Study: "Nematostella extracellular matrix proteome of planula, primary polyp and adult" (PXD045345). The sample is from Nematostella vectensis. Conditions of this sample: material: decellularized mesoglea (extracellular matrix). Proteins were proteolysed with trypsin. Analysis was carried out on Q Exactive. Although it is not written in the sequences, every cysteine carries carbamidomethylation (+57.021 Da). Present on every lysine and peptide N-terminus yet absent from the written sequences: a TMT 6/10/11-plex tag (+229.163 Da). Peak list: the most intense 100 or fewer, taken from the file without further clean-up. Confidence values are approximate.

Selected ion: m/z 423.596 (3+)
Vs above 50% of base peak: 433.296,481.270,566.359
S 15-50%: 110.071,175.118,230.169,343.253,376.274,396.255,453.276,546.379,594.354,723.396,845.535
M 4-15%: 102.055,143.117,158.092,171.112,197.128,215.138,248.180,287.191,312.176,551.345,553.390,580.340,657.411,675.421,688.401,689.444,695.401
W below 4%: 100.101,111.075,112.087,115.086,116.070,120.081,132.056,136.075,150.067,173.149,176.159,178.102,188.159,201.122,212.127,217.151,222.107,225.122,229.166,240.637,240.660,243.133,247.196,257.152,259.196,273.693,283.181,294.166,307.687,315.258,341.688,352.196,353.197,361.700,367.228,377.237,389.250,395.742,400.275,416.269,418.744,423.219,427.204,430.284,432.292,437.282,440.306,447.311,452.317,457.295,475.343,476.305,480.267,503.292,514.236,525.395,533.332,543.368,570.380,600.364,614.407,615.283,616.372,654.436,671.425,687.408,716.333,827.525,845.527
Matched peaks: 102.055 is immonium E, 110.071 is immonium H, 111.075 is immonium H 13C, 143.117 is GL-28 internal, 171.112 is GL internal, 215.138 is LE-28 internal, 217.151 is y(2)^2+, 225.122 is LE-18 internal, 230.169 is cleaved tag, 243.133 is LE internal, 259.196 is a(1), 273.693 is y(3)^2+, 287.191 is b(1), 353.197 is b(5)-18^2+, 376.274 is y(1), 396.255 is a(2), 416.269 is y(2)-17, 418.744 is b(6)^2+, 433.296 is y(2), 453.276 is a(3), 481.270 is b(3), 546.379 is y(3), 566.359 is a(4), 594.354 is b(4), 657.411 is y(4)-18, 675.421 is y(4), 695.401 is a(5), 723.396 is b(5), 845.527 is y(6)
Matches:
* GHGLELGK (firm)
PTMs: only the fixed ones
Molecular formula: C51[13C]8H99N13[15N]2O15
Monoisotopic mass: 1267.7654 Da
Share of listed intensity explained: 66%
Bonds covered: 7 of 7
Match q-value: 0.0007
Protein: JmjC domain-containing protein (NEMVEDRAFT_v1g244906, A7SFI3)
Protein positions: 27-34
Taxon: Nematostella vectensis
Residues whose order the peaks leave open: none